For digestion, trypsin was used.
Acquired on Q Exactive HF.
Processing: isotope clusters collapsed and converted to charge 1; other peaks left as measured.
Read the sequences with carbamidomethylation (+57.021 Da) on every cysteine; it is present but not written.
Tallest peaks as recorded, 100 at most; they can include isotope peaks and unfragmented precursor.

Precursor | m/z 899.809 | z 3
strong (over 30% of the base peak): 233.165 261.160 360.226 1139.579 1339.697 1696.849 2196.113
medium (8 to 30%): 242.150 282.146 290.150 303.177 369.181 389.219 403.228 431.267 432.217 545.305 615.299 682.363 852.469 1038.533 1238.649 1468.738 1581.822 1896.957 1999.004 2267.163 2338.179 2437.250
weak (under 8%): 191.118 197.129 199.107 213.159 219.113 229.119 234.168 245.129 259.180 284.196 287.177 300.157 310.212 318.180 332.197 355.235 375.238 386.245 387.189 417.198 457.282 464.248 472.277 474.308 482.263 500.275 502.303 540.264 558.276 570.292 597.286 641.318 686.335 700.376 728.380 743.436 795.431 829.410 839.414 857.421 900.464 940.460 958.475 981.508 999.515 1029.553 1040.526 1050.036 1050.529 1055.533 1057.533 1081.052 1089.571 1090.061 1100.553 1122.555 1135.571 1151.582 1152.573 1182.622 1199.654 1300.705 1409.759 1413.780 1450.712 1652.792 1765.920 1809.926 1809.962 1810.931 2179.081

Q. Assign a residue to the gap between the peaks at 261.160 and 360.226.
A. The step is 99.066; valine (V) has residue mass 99.068 and matches it.

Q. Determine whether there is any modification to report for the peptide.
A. No, nothing to report.

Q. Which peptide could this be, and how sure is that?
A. {"FIVAAPTTSIDLETVTGEGIHIEQR": "99%"}

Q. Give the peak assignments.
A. 199.107 = int PT, 213.159 = int IV, 229.119 = int ID, 233.165 = a2, 234.168 = a2 iso1, 242.150 = int VAA, 261.160 = b2, 282.146 = int PTT-H2O, 284.196 = int IVA, 300.157 = int PTT, 303.177 = y2, 355.235 = int IVAA, 360.226 = b3, 387.189 = int PTTS, 389.219 = y6-H2O++, 417.198 = int TSID, 431.267 = b4, 432.217 = y3, 474.308 = a5, 500.275 = int PTTSI, 502.303 = b5, 545.305 = y4, 570.292 = y10++, 615.299 = int PTTSID, 682.363 = y5, 852.469 = y7, 981.508 = y8, 999.515 = y18++, 1038.533 = y9, 1050.036 = y19++, 1050.529 = y19++ iso1, 1122.555 = y10-NH3, 1139.579 = y10, 1238.649 = y11, 1339.697 = y12, 1450.712 = y13-H2O, 1468.738 = y13, 1581.822 = y14, 1696.849 = y15, 1809.926 = y16, 1810.931 = y16 iso1, 1896.957 = y17, 2179.081 = y20-NH3, 2196.113 = y20, 2267.163 = y21, 2338.179 = y22, 2437.250 = y23

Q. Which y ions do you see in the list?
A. y2, y3, y4, y5, y7, y8, y9, y10, y11, y12, y13, y14, y15, y16, y17, y18, y19, y20, y21, y22 and y23.

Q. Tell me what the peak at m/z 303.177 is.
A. m/z 303.177 is assigned as y2, that is, the last 2 residues (QR), charge 1+.

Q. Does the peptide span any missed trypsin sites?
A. None.

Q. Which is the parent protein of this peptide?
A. Methylthioribose-1-phosphate isomerase (MRI1, A0A2J8DWA0), residues 280 to 304.